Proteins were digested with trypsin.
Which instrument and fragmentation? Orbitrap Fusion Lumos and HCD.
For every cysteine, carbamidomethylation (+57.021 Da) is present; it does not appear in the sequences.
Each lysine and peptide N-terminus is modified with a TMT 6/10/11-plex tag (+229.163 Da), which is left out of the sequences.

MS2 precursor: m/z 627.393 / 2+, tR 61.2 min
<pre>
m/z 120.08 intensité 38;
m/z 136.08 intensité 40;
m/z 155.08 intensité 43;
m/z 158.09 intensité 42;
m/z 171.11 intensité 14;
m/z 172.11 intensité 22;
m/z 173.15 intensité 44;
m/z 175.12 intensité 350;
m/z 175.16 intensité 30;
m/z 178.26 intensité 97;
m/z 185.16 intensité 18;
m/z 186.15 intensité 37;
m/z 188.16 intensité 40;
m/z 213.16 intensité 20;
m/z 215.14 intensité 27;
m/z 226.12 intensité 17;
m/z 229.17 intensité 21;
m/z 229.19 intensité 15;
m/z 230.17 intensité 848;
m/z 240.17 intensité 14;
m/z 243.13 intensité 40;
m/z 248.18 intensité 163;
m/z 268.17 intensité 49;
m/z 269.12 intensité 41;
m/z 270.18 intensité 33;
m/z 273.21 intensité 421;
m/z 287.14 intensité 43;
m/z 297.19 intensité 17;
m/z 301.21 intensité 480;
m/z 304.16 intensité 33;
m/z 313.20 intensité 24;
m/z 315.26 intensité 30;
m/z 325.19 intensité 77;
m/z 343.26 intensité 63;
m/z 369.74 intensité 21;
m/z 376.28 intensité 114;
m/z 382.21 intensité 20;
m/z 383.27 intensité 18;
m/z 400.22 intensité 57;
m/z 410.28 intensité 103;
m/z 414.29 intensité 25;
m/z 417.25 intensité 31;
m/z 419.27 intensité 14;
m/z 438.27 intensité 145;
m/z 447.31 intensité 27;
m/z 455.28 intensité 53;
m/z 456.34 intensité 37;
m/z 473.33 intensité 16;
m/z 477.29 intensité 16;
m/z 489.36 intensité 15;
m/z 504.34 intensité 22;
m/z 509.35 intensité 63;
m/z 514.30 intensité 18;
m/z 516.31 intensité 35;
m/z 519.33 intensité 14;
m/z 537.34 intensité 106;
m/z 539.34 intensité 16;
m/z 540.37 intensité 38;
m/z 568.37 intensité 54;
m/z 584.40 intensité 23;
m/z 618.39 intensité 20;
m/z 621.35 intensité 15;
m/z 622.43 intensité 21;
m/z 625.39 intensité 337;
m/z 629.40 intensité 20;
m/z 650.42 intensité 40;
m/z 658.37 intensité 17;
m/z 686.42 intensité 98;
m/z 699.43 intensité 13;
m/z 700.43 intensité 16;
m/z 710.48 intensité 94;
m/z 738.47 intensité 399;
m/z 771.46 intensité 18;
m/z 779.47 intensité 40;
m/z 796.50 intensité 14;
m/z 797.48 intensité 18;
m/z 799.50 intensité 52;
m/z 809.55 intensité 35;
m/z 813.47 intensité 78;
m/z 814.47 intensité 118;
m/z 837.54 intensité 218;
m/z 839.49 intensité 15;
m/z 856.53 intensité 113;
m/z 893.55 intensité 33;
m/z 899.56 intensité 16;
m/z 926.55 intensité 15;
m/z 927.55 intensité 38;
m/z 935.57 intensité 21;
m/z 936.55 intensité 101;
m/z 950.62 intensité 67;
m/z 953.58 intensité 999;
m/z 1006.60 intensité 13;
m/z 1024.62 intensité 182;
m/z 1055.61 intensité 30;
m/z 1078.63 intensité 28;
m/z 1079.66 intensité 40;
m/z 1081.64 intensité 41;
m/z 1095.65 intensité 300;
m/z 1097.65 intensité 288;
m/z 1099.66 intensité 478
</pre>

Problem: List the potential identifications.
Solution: APGLGLVLER (prob. 0.99)

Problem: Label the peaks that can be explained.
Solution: 175.12 = y1 +R | 304.16 = y2 +E | 417.25 = y3 +L | 516.31 = y4 +V | 629.40 = y5 +L | 686.42 = y6 +G | 799.50 = y7 +L | 856.53 = y8 +G | 953.58 = y9 +P | 477.29 = y9++ | 301.21 = b1 +A | 455.28 = b3 +PG | 568.37 = b4 +L | 625.39 = b5 +G | 738.47 = b6 +L | 837.54 = b7 +V | 950.62 = b8 +L | 1079.66 = b9 +E | 158.09 = y1-NH3 | 287.14 = y2-NH3 | 400.22 = y3-NH3 | 935.57 = y9-H2O | 936.55 = y9-NH3 | 273.21 = a1 | 540.37 = a4 | 710.48 = a6 | 809.55 = a7 | 618.39 = parent-H2O++ | 155.08 = internal PG | 171.11 = internal GL | 185.16 = internal LV-CO | 213.16 = internal LV | 215.14 = internal LE-CO | 243.13 = internal LE | 268.17 = internal PGL | 270.18 = internal GLV | 325.19 = internal PGLG | 383.27 = internal LGLV | 438.27 = internal PGLGL | 537.34 = internal PGLGLV | 230.17 = whole tag